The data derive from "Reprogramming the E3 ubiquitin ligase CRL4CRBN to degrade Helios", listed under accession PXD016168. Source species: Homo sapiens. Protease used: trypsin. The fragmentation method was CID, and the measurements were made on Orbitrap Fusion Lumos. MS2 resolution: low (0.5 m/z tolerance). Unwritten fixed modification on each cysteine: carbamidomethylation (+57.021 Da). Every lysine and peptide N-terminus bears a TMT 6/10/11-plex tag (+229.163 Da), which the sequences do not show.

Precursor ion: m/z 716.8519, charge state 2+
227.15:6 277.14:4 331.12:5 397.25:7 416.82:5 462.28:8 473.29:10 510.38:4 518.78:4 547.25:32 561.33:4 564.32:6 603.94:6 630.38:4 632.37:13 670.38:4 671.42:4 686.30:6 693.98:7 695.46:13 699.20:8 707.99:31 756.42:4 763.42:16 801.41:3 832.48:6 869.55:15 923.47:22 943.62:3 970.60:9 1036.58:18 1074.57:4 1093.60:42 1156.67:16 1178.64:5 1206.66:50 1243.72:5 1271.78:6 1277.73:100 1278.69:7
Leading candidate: EMAAMCLGLAH 99%
PTMs: only the fixed ones
Chemical formula: C57[13C]4H102N15[15N]O17S3
Precursor mass error: +1.2 ppm
Bond coverage: 10 of 10
Organism: Homo sapiens
Termini: one end was not made by the enzyme
Order taken from the database: none
Matched peaks:
  227.15 y2
  397.25 y4
  462.28 a2
  473.29 b2-NH3
  510.38 y5
  561.33 b3
  632.37 b4
  670.38 y6
  707.99 p-H2O(2+)
  763.42 b5
  801.41 y7
  923.47 b6
  943.62 y9
  1036.58 b7
  1074.57 y10
  1093.60 b8
  1178.64 a9
  1206.66 b9
  1277.73 b10
  1278.69 b10 isotope